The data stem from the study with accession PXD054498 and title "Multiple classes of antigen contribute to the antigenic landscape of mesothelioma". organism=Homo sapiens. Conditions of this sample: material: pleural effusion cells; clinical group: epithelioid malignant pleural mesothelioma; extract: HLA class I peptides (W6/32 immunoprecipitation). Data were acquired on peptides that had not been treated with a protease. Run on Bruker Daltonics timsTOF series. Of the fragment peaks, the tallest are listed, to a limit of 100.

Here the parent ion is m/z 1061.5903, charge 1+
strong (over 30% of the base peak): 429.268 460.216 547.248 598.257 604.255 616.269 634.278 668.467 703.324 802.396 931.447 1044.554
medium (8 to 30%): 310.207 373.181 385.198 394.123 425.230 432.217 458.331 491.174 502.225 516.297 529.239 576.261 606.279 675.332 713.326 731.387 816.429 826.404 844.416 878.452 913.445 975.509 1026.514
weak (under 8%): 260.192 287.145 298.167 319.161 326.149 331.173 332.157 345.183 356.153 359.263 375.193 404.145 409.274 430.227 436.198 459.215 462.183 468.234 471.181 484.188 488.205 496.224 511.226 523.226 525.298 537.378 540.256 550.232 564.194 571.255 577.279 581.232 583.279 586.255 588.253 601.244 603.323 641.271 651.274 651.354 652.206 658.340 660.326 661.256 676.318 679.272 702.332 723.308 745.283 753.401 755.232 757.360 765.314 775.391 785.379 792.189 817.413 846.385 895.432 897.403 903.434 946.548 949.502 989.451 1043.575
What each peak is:
y2: 260.19
PLV internal: 310.21
y3: 359.26
b3: 394.12
PLVV internal: 409.27
DPLV internal: 425.23
y4: 458.33
b4: 491.17
PLVVK internal: 537.38
a5: 576.26
b5-H2O: 586.26
b5: 604.26
y6: 668.47
a6: 675.33
b6: 703.32
b7: 802.40
y8: 946.55
precursor-H2O: 1043.58
precursor-NH3: 1044.55
Proposed sequence: DYDPLVVKL
Confidence: 99%
Monoisotopic mass: 1060.5805 Da; Mass error: +2.4 ppm; Bond coverage: 6 of 8; From protein: Exocyst complex component 4 (EXOC4, Q96A65); Location: 809-817; Taxon: Homo sapiens; Neutral mass: 1060.583 Da